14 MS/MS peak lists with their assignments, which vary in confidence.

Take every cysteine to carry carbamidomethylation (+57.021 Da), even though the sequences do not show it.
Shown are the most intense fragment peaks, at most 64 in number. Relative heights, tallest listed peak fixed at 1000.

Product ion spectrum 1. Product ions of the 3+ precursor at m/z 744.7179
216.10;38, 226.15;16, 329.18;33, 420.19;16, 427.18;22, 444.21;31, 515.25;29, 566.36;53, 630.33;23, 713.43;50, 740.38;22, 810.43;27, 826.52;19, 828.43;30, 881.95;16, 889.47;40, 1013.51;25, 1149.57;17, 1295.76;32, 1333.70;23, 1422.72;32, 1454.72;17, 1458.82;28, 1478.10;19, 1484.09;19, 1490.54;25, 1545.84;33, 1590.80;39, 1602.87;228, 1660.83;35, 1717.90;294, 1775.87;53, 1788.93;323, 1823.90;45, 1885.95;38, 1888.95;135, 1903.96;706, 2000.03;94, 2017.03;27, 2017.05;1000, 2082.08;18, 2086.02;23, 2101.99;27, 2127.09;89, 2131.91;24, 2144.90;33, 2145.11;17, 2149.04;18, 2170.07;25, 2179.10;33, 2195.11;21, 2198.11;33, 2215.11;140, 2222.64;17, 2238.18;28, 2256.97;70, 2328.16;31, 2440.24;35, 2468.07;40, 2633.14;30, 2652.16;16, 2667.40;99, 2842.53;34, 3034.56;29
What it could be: unknown

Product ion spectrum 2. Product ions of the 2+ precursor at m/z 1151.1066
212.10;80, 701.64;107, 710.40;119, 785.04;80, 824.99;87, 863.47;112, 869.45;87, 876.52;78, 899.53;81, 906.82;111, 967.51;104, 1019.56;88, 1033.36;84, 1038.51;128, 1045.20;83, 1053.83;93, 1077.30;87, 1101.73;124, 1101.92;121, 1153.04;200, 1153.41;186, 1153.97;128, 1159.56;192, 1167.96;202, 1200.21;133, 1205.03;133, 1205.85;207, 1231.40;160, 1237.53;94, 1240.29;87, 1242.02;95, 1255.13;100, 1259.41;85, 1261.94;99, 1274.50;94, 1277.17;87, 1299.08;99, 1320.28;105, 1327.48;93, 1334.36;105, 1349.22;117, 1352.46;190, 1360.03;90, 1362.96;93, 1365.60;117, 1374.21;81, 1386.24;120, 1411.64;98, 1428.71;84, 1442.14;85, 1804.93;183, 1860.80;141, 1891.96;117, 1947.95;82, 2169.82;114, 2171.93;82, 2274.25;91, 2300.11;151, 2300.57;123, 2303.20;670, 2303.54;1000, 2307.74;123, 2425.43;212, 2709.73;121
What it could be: unidentified

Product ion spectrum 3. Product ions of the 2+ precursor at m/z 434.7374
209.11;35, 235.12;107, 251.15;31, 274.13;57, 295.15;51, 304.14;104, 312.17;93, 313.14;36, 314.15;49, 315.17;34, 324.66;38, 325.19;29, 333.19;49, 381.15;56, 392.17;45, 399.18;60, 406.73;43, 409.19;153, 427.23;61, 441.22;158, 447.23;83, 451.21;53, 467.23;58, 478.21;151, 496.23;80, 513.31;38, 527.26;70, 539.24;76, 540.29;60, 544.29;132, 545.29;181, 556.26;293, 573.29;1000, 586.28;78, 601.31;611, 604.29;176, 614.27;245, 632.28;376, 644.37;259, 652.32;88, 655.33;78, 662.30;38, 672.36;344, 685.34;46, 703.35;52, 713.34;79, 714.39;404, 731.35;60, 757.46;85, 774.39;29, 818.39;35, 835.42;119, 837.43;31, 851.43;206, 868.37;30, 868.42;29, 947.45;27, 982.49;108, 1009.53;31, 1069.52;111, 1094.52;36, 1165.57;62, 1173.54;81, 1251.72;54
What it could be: {"GPLGPNWK": 0.95}
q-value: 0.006
Assignments: 333.19 -> y2, 447.23 -> y3, 527.26 -> y4-NH3, 544.29 -> y4, 601.31 -> y5, 714.39 -> y6

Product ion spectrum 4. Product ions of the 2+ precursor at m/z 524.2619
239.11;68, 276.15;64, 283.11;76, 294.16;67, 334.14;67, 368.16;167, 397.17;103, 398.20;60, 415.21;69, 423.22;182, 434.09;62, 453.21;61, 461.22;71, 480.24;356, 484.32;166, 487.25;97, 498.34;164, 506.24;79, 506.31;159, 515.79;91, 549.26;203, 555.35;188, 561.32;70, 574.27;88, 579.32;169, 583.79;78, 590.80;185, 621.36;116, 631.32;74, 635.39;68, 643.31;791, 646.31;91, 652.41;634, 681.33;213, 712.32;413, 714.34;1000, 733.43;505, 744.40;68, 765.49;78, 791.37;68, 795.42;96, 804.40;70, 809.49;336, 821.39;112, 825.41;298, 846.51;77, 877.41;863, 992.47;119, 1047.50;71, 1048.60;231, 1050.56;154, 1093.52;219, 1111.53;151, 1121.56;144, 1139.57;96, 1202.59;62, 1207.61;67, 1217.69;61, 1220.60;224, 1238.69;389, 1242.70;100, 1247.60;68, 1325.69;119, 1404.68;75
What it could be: not identified

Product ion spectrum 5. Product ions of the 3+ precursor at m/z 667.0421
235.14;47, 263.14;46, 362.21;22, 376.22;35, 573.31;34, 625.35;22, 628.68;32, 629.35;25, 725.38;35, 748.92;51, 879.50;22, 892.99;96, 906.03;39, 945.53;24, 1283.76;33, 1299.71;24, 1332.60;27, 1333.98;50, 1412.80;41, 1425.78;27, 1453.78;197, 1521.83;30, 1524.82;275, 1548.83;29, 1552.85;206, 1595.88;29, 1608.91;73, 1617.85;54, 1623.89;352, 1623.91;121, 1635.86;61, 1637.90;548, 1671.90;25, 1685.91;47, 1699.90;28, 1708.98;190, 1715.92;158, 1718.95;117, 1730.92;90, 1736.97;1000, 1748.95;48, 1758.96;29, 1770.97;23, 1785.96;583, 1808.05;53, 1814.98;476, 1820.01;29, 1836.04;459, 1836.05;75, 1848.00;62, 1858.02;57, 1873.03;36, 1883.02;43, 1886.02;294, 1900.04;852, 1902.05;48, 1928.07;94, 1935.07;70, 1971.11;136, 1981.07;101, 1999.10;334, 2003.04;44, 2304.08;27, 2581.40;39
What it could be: unidentified

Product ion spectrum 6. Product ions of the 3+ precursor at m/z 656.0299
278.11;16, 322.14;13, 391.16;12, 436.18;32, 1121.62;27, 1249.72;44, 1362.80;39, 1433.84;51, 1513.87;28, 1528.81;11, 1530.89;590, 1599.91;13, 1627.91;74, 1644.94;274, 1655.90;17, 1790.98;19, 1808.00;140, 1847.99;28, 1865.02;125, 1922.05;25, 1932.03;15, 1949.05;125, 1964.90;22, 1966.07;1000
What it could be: no peptide assigned

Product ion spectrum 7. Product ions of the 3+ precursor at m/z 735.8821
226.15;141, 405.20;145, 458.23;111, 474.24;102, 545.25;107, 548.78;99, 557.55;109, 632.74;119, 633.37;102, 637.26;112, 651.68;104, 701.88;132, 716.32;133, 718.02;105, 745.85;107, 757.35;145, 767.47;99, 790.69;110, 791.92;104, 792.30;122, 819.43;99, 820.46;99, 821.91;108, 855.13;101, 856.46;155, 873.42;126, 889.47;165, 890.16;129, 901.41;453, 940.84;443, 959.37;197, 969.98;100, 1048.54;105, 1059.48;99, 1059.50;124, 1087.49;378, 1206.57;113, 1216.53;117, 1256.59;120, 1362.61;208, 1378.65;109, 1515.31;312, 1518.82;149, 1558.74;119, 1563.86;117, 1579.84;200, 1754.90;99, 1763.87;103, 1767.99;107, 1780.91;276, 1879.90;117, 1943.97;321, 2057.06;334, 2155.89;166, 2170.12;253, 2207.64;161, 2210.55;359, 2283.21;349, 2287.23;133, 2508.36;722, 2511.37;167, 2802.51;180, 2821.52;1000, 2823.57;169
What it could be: unidentified

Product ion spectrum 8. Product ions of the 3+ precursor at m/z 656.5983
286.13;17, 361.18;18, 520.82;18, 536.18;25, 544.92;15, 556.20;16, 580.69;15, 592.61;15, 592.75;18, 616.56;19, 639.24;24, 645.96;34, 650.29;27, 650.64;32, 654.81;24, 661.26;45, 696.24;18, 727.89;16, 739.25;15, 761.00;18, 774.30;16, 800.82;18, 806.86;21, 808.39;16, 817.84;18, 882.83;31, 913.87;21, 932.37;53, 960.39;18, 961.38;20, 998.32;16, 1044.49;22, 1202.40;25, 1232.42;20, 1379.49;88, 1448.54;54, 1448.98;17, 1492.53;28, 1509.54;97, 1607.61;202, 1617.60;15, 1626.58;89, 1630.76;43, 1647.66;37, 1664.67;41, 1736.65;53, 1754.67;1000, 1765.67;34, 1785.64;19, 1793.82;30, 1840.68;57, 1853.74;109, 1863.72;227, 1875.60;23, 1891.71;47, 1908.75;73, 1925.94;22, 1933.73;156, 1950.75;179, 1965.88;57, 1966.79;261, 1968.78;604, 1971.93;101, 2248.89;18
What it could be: no reliable match

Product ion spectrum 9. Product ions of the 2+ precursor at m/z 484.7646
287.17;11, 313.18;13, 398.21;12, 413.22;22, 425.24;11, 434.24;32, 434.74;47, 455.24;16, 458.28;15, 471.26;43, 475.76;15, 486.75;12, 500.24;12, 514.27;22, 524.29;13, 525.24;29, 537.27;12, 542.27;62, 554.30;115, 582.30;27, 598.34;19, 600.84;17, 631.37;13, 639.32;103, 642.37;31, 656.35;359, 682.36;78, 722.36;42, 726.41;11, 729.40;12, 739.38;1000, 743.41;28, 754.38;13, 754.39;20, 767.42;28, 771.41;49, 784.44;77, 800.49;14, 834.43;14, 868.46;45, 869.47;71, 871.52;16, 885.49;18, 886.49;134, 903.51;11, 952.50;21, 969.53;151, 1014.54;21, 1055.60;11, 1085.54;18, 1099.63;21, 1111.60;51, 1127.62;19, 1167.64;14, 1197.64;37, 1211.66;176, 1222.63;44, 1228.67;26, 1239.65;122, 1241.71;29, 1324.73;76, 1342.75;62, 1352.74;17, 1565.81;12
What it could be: not identified

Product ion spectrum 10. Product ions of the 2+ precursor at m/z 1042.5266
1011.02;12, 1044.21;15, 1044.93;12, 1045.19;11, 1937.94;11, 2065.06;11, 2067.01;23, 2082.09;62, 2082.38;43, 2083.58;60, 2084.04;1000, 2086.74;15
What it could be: no peptide assigned

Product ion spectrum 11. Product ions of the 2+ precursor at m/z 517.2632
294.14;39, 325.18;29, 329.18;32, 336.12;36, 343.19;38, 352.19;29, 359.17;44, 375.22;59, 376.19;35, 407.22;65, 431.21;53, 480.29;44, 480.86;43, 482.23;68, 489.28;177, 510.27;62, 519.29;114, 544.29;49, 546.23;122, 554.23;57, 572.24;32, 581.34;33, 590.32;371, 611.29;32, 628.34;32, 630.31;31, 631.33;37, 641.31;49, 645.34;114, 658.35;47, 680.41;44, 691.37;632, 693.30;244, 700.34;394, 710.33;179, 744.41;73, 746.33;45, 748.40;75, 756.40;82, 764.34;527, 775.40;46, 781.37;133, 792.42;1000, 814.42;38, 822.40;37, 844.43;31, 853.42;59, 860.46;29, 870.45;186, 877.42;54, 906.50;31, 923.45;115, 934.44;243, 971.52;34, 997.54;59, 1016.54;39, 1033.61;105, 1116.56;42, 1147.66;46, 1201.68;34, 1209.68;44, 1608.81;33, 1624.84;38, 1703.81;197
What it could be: {"VGIAFDHM(ox)K": 0.98}
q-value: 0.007
Assignments: 294.14 -> y2, 431.21 -> y3, 482.23 -> y4-CH4SO, 546.23 -> y4, 693.30 -> y5, 700.34 -> y6-CH4SO, 746.33 -> y6-H2O, 764.34 -> y6, 870.45 -> y8-CH4SO, 877.42 -> y7, 934.44 -> y8

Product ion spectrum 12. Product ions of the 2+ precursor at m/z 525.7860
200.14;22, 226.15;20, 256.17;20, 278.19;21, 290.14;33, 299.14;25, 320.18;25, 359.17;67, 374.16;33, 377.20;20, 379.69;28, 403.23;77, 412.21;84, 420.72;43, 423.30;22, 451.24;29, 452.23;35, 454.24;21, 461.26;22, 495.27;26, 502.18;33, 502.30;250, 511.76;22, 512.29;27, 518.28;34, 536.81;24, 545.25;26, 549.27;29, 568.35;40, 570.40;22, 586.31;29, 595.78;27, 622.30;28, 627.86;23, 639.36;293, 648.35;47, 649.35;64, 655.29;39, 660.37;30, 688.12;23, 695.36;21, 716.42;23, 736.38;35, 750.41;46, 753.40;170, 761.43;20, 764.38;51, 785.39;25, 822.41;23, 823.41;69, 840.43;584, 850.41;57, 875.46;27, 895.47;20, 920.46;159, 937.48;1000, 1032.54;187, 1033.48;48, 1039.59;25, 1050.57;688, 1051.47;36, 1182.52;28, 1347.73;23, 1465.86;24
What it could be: unknown

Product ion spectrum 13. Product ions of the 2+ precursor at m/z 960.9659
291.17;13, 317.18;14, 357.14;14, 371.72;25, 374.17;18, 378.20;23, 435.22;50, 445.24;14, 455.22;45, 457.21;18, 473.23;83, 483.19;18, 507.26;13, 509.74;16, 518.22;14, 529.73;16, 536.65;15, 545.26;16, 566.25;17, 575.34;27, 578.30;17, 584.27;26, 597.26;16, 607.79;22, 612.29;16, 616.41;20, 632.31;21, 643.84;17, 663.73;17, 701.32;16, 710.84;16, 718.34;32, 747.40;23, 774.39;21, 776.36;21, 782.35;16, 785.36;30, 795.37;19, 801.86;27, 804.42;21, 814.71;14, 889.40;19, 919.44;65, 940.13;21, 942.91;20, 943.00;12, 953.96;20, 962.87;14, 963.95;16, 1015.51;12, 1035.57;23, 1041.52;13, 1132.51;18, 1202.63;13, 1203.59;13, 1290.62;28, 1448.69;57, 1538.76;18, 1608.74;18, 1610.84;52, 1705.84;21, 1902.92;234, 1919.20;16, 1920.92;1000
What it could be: no reliable match

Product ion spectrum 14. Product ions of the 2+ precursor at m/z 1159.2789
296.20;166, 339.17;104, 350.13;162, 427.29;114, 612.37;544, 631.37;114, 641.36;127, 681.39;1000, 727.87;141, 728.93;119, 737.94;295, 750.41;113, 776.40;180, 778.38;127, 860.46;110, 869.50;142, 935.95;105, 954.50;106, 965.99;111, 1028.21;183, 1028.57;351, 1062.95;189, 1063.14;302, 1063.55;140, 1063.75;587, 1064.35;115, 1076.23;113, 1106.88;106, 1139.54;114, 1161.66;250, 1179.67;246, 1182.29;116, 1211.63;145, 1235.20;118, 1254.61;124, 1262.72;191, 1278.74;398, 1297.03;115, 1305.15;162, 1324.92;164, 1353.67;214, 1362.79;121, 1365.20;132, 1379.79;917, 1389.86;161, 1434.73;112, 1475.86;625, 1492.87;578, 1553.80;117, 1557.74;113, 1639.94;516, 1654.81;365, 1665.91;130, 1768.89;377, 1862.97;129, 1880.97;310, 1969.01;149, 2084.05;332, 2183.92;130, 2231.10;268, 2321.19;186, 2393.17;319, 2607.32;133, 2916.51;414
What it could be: no reliable match

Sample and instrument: Sample species: Mus musculus. Proteolysis was carried out with trypsin. Recorded on timsTOF Pro. The peak lists were processed by MaxQuant, which moves fragments of known charge to their 1+ m/z.